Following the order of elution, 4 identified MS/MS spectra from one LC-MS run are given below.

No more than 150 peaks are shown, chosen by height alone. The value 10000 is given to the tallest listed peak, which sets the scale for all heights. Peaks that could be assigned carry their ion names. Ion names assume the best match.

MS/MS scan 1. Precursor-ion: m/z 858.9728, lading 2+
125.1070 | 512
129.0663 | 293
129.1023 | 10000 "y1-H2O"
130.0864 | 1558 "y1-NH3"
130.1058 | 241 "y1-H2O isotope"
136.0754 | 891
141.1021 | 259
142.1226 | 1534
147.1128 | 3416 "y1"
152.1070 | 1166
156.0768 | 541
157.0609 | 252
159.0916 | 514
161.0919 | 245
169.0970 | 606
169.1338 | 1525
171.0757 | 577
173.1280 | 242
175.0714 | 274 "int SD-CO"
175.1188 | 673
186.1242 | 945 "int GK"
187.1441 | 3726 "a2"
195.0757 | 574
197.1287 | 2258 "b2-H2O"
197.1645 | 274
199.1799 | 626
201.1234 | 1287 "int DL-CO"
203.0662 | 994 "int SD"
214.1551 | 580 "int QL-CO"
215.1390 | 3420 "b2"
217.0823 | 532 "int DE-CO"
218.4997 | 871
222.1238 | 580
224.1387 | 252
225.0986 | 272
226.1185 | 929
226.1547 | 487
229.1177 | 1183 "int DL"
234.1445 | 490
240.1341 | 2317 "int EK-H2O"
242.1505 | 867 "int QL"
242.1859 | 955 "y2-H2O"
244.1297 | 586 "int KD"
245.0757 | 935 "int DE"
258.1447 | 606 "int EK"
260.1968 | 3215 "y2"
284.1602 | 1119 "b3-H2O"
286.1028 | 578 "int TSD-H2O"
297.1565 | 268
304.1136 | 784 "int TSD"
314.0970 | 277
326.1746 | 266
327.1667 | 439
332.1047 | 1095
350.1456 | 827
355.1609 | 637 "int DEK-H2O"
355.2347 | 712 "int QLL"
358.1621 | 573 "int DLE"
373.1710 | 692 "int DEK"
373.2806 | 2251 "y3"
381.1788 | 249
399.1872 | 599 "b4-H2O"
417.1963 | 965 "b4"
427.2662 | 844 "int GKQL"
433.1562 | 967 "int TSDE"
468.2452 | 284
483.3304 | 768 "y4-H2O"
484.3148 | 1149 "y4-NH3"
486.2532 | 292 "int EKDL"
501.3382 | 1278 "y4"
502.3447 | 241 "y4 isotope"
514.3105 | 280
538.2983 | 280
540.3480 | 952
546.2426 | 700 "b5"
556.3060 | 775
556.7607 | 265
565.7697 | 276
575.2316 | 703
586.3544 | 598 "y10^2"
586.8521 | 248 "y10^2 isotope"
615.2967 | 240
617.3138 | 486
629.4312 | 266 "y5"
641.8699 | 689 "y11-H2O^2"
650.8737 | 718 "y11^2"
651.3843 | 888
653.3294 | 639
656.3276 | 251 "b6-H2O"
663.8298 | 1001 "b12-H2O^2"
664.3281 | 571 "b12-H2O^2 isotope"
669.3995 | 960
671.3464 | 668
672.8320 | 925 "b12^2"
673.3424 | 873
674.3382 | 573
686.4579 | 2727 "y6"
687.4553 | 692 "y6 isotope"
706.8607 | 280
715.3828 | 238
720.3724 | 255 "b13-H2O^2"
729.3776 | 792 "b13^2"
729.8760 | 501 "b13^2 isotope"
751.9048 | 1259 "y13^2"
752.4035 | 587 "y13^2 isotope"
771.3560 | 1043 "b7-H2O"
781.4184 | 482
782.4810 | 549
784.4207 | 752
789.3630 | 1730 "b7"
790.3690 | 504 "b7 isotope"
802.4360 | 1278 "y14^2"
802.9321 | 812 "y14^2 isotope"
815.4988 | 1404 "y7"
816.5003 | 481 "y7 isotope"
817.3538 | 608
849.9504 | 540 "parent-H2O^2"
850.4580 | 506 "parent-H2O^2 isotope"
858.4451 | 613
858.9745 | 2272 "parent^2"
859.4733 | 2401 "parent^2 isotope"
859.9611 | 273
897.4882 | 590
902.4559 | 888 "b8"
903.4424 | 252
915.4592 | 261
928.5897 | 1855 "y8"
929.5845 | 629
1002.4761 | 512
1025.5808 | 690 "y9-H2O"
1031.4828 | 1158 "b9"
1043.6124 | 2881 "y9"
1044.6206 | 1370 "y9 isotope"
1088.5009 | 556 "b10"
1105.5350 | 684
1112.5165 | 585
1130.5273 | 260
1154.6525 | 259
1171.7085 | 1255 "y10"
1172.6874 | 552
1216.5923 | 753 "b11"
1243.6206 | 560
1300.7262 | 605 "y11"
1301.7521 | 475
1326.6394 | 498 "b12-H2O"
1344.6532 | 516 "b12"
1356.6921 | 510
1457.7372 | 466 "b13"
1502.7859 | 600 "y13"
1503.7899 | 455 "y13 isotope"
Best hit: LTSDEKDLEGKQLLK [99%]

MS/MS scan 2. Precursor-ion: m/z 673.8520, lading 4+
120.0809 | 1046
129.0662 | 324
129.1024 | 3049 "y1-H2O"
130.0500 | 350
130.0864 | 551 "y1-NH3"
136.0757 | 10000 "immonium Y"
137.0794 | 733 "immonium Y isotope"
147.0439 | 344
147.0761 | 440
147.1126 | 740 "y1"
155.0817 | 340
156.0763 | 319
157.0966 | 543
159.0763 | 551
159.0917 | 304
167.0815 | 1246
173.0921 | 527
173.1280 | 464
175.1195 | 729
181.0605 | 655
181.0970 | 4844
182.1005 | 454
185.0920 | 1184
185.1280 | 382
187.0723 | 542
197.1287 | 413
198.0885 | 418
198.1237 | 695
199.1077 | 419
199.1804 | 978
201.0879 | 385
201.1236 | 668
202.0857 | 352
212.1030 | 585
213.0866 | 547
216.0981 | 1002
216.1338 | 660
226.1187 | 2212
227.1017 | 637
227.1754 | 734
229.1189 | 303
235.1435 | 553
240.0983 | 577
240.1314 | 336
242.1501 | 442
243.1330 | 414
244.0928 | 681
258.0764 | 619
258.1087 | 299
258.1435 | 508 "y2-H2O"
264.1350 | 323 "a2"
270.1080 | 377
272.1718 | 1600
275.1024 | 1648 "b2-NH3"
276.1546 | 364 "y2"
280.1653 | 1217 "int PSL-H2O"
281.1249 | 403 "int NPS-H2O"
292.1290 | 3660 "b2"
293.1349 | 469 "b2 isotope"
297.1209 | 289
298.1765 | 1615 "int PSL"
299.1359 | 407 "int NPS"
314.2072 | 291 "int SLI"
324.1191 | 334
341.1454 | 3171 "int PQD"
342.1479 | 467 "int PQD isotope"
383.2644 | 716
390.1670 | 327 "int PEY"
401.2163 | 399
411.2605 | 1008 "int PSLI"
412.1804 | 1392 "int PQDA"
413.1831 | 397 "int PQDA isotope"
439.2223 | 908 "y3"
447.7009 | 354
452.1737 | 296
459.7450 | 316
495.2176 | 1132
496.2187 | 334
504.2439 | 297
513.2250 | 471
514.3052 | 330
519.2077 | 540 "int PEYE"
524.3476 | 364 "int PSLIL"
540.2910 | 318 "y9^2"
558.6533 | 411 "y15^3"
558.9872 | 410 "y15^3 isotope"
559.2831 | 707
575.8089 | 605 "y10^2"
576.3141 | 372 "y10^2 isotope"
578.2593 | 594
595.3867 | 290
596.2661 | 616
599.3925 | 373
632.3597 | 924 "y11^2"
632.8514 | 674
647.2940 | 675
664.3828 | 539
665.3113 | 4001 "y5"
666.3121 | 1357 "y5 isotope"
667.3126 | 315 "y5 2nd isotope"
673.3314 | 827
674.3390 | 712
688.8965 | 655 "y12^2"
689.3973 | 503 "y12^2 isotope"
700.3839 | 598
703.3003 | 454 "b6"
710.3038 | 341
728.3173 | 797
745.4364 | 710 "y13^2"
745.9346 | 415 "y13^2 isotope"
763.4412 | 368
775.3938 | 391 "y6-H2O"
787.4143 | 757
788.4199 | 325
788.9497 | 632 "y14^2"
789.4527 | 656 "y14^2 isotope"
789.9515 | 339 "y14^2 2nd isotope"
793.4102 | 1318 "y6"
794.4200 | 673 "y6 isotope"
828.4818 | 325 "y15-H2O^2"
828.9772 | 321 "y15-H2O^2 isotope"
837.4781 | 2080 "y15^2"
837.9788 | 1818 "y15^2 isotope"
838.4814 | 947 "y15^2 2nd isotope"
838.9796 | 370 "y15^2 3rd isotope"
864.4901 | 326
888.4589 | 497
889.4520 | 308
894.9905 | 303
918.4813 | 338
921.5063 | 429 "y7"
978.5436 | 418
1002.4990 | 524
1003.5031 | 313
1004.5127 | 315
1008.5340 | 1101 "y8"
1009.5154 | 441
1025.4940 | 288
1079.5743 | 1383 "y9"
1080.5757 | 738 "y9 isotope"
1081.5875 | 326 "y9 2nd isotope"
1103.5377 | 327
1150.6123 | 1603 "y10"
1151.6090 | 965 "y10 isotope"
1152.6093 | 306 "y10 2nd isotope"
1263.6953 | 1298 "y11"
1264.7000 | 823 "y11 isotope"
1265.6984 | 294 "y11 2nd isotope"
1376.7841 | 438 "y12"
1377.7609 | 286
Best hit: YQPQDATTNPSLILAASKKPEYEK [99%]

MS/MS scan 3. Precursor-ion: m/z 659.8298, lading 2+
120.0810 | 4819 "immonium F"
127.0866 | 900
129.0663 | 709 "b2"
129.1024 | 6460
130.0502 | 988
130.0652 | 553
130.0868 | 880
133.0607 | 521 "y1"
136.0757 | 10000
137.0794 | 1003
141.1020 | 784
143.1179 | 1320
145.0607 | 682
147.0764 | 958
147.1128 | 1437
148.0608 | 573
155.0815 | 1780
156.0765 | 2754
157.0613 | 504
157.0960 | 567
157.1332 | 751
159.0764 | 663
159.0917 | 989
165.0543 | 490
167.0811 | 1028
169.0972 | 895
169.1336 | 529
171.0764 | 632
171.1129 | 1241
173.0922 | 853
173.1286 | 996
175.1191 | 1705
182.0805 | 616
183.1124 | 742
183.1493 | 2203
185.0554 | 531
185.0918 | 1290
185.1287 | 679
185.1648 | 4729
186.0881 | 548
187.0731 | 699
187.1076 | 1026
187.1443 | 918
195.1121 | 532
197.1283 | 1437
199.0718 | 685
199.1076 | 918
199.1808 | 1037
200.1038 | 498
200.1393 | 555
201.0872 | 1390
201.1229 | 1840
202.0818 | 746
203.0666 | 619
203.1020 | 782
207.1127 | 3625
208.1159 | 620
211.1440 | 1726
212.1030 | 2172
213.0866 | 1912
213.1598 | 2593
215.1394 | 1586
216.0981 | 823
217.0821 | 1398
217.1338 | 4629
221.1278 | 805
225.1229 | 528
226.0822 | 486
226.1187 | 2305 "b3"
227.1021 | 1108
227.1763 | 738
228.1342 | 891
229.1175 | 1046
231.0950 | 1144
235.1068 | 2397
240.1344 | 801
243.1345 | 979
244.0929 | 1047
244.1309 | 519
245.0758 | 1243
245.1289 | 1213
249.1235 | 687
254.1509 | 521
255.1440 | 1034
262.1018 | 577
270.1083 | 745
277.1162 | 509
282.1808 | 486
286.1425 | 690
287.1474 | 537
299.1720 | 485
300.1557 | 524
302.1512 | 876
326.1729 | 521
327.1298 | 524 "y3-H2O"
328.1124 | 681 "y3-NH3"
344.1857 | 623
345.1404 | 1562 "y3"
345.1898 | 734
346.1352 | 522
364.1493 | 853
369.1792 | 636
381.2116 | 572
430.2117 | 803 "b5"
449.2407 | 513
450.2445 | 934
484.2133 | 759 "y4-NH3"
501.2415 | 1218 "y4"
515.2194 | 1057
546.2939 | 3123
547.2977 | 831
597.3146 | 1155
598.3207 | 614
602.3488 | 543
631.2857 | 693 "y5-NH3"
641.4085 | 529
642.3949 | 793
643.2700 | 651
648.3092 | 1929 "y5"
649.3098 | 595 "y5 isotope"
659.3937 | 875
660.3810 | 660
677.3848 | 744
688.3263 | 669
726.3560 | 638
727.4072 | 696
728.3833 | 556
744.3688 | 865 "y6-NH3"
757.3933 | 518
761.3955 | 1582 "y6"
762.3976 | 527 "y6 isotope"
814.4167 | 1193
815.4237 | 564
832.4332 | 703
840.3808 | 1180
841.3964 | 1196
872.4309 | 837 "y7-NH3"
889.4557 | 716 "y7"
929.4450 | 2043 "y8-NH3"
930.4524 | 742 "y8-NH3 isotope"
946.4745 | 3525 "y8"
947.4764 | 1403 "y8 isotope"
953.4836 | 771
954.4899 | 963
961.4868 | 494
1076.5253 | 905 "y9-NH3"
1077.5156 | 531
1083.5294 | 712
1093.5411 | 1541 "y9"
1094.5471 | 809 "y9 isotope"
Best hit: AGPFGQLFRPDN [99%]

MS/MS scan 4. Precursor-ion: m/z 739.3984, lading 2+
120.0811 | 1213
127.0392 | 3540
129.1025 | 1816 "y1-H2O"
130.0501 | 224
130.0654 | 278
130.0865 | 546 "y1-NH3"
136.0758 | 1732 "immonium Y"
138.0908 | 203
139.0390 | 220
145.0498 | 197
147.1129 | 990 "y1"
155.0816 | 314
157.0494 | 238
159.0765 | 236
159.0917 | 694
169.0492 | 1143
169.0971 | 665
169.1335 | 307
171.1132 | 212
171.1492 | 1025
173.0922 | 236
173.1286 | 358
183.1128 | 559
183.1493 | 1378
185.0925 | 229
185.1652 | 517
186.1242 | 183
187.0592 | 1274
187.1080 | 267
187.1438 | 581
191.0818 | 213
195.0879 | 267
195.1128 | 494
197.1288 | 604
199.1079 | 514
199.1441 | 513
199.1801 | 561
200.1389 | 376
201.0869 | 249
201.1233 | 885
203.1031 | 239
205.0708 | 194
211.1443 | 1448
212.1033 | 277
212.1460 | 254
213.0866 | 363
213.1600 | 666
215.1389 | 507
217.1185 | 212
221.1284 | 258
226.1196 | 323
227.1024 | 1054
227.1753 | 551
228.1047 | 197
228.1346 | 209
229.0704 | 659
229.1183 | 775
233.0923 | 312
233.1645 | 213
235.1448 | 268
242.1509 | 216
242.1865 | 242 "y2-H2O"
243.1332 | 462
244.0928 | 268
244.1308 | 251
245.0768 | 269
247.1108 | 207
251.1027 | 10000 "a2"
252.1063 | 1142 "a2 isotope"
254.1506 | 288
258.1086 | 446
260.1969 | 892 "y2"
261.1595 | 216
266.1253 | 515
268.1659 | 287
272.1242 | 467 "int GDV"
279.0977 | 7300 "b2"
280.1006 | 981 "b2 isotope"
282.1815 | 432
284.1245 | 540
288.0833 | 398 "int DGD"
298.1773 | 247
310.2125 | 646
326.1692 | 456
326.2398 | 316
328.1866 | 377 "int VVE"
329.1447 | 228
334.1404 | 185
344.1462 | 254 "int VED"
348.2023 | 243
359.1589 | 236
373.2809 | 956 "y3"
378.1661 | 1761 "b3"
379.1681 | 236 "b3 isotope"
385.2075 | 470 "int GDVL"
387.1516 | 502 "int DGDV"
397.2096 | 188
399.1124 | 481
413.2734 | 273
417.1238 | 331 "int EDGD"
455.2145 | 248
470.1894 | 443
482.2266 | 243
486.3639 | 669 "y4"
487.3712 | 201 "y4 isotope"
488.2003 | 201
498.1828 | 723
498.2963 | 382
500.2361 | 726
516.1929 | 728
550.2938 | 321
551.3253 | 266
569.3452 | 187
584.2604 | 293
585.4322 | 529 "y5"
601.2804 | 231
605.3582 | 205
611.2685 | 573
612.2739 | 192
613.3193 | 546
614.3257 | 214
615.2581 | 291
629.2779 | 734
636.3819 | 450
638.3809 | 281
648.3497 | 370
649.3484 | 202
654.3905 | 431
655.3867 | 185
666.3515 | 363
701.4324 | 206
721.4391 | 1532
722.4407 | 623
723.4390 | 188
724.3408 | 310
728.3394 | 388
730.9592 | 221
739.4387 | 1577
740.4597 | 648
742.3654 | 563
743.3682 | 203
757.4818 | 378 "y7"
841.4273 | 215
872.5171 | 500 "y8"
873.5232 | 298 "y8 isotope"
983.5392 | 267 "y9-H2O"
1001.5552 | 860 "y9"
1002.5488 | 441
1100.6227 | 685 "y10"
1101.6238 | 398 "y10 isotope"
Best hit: DYVVEDGDVLLIK [90%]

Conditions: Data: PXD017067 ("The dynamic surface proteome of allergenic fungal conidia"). Conditions of this sample: organism: Alternaria alternata; material: resting conidia. Digested with trypsin. Tandem mass spectra were obtained on Q Exactive.